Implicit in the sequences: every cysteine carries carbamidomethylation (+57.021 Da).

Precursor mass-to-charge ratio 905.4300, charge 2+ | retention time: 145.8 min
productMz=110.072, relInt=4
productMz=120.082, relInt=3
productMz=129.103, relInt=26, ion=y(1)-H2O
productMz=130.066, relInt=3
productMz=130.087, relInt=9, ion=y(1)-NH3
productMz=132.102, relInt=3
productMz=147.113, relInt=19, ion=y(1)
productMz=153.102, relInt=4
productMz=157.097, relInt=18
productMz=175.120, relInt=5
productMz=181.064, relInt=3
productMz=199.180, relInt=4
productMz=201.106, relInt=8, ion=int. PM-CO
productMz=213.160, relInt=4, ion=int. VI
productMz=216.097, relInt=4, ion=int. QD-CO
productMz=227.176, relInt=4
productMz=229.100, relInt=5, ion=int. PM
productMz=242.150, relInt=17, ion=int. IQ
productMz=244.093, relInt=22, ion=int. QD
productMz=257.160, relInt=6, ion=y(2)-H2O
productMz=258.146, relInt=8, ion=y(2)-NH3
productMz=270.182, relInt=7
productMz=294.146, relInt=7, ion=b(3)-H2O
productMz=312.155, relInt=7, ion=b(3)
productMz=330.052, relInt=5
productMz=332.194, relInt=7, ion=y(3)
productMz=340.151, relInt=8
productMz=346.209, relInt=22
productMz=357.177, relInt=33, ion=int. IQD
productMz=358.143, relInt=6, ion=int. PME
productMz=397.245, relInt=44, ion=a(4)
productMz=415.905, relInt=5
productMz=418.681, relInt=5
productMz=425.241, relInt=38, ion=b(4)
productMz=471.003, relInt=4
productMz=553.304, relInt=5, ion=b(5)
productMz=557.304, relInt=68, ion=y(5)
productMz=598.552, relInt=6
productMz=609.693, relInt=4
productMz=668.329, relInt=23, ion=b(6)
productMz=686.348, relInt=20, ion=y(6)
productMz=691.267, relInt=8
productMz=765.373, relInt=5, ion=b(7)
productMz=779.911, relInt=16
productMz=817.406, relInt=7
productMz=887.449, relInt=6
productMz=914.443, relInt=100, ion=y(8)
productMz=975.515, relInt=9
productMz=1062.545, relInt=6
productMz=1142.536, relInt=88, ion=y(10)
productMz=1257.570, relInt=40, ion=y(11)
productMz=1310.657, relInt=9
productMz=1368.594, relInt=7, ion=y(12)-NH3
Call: (pyro)-QTVIQDPMPMEPQGQK
P(correct): 99%
Precursor error: +1.0 ppm; Protein match: Golgi-specific brefeldin A-resistance guanine nucleotide exchange factor 1 (GBF1, Q92538); Protein positions: 1720-1735; Organism: Homo sapiens; Residues whose order the peaks leave open: Q1-V3, P9-M10, P12-Q13, G14-Q15

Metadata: The sample originates from Homo sapiens. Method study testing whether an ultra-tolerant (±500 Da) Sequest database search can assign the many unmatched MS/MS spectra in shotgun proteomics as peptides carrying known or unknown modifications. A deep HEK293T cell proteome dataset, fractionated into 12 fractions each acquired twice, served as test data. Sample conditions: strain: HEK293T; material: cells; method: Q Exactive, data-dependent MS/MS. The protein sample was treated with trypsin for digestion. Precursors were fragmented using HCD.